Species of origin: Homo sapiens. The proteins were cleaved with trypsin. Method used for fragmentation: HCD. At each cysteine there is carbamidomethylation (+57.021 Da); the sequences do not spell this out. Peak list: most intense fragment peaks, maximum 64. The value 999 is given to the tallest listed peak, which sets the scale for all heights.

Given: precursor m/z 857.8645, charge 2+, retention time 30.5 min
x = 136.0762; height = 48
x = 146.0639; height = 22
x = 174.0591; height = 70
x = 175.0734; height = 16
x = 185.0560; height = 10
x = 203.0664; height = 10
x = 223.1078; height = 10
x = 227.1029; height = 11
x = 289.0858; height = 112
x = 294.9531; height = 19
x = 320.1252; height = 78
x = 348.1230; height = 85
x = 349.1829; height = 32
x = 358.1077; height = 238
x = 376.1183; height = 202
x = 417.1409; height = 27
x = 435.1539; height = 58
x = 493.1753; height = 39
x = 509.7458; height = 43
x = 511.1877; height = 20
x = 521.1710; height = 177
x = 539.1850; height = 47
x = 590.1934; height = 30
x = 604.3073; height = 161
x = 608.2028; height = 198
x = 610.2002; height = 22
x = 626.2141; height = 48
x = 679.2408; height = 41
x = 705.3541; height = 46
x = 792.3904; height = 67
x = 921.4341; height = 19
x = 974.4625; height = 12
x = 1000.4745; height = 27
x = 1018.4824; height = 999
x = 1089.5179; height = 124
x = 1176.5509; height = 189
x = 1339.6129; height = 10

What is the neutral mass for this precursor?
In daltons, 1713.714, from (m/z − 1.00728) × 2.

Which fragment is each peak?
136.0762 -> imm(Y), 146.0639 -> a1, 174.0591 -> b1, 175.0734 -> int(SS), 185.0560 -> int(DS-H2O), 203.0664 -> int(DS), 227.1029 -> int(PE), 289.0858 -> b2, 348.1230 -> a3, 349.1829 -> y3, 358.1077 -> b3-H2O, 376.1183 -> b3, 509.7458 -> y10 2+, 511.1877 -> a4, 521.1710 -> b4-H2O, 539.1850 -> b4, 604.3073 -> y6, 608.2028 -> b5-H2O, 626.2141 -> b5, 679.2408 -> b6-H2O, 705.3541 -> y7, 792.3904 -> y8, 921.4341 -> y9, 1000.4745 -> y10-H2O, 1018.4824 -> y10, 1089.5179 -> y11, 1176.5509 -> y12, 1339.6129 -> y13

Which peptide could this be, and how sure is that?
[+42.0106]-MDSYSAPESTPSASSR
Estimated probability: 99%

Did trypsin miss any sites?
It has none.